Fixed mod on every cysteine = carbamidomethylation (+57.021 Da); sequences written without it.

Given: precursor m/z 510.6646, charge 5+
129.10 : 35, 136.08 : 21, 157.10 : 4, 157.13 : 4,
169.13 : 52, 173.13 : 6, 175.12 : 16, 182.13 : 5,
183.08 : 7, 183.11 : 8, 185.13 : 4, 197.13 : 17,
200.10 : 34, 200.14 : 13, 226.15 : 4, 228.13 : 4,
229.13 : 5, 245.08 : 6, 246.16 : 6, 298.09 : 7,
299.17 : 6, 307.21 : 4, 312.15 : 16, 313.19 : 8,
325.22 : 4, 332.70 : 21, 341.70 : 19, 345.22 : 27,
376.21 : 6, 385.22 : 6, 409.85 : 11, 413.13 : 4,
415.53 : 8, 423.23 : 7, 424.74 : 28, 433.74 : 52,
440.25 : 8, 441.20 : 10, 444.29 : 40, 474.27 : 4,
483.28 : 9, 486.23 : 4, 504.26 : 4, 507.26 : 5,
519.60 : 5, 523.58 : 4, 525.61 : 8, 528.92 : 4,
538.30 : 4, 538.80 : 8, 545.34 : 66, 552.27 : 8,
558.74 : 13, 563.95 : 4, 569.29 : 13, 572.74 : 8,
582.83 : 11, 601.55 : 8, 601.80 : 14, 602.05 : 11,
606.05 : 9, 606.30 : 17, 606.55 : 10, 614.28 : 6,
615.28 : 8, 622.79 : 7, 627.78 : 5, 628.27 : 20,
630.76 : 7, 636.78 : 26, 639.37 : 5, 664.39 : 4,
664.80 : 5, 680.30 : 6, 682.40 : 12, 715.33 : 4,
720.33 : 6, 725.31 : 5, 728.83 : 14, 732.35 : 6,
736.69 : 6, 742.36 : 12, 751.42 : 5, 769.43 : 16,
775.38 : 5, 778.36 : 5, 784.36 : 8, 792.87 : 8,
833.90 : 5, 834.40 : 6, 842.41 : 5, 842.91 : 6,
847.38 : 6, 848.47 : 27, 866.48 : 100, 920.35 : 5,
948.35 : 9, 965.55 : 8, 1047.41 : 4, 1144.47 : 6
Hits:
  KPVDEYKDCHLAQVPSHTVVAR	secure
Mods: only the fixed ones
Bonds covered: 19 of 21
Source protein: Serotransferrin (TF, P02787)
Species: Homo sapiens
Order taken from the database: K1-P2, C9-H10
Peaks accounted for:
| m/z | ion |
|---|---|
| 136.08 | imm. Y |
| 157.13 | int(LA-CO) |
| 169.13 | int(PV-CO) |
| 175.12 | y1 |
| 185.13 | int(LA) |
| 197.13 | int(PV) |
| 200.10 | int(AQ) |
| 200.14 | int(QV-CO) |
| 226.15 | b2 |
| 228.13 | int(QV) |
| 229.13 | y2-NH3 |
| 245.08 | int(DE) |
| 246.16 | y2 |
| 298.09 | int(CH) |
| 299.17 | int(AQV) |
| 307.21 | b3-H2O |
| 312.15 | int(PVD) |
| 313.19 | int(LAQ) |
| 325.22 | b3 |
| 332.70 | y6-H2O^2 |
| 341.70 | y6^2 |
| 345.22 | y3 |
| 376.21 | y7-H2O^2 |
| 385.22 | y7^2 |
| 423.23 | b4-NH3 |
| 424.74 | y8-H2O^2 |
| 433.74 | y8^2 |
| 440.25 | b4 |
| 441.20 | int(PVDE) |
| 444.29 | y4 |
| 474.27 | y9-H2O^2 |
| 483.28 | y9^2 |
| 486.23 | b12^3 |
| 507.26 | precursor-NH3^5 |
| 525.61 | y14^3 |
| 528.92 | b13^3 |
| 538.30 | y10-H2O^2 |
| 538.80 | y10-NH3^2 |
| 545.34 | y5 |
| 552.27 | b5-NH3 |
| 563.95 | y15^3 |
| 569.29 | b5 |
| 582.83 | y11^2 |
| 627.78 | b10-H2O^2 |
| 628.27 | b10-NH3^2 |
| 636.78 | b10^2 |
| 664.39 | y6-H2O |
| 682.40 | y6 |
| 720.33 | b12-NH3^2 |
| 732.35 | b6 |
| 742.36 | y19^3 |
| 751.42 | y7-H2O |
| 769.43 | y7 |
| 775.38 | y20^3 |
| 784.36 | b13-NH3^2 |
| 792.87 | b13^2 |
| 833.90 | b14-NH3^2 |
| 834.40 | b14-NH3^2+i |
| 842.41 | b14^2 |
| 842.91 | b14^2+i |
| 848.47 | y8-H2O |
| 866.48 | y8 |
| 965.55 | y9 |

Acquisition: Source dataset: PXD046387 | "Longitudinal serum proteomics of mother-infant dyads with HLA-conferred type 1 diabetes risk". The sample is from Homo sapiens. Sample details: material: serum; clinical group: HLA-conferred type 1 diabetes risk; time: time of delivery. Proteins were digested with trypsin. Acquisition details: instrument Q Exactive HF, fragmentation HCD.